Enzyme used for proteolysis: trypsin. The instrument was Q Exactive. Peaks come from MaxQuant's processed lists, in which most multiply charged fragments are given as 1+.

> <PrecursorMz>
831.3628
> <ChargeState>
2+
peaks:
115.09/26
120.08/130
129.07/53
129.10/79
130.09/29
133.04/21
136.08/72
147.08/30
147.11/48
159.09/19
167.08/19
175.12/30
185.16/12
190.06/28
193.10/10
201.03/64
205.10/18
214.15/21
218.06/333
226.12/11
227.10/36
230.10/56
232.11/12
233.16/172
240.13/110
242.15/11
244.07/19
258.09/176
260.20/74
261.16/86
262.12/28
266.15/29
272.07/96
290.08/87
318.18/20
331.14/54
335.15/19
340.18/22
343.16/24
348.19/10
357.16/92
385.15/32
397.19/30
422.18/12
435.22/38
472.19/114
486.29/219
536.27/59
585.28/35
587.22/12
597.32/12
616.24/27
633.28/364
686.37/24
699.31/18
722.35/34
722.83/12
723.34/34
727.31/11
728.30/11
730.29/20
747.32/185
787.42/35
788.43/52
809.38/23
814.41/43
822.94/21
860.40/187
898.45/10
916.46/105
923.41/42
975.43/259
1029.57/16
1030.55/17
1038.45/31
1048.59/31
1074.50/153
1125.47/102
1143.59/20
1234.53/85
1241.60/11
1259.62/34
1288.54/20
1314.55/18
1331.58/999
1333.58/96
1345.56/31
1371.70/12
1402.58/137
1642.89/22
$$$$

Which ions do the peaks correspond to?
y1 = 175.12 | y2 = 335.15 | y3 = 422.18 | y5 = 633.28 | y6 = 747.32 | y7 = 860.40 | y8 = 975.43 | y9 = 1074.50 | y10 = 1234.53 | y11 = 1331.58 | y12++ = 722.83 | b2 = 218.06 | b3 = 331.14 | y5-NH3 = 616.24 | y6-NH3 = 730.29 | y11-NH3 = 1314.55 | a2 = 190.06 | int PC[+57.0215]-CO = 230.10 | int PC[+57.0215] = 258.09 | int DLN = 343.16 | int PC[+57.0215]V = 357.16 | int PC[+57.0215]VD = 472.19 | int PC[+57.0215]VDLN = 699.31 | imm. C(cam) = 133.04

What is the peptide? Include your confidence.
1. GC[+57.0215]LPC[+57.0215]VDLNPNSC[+57.0215]R (firm, 99%)

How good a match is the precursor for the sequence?
Using the theoretical m/z of 831.3633, one obtains an error of -0.6 ppm.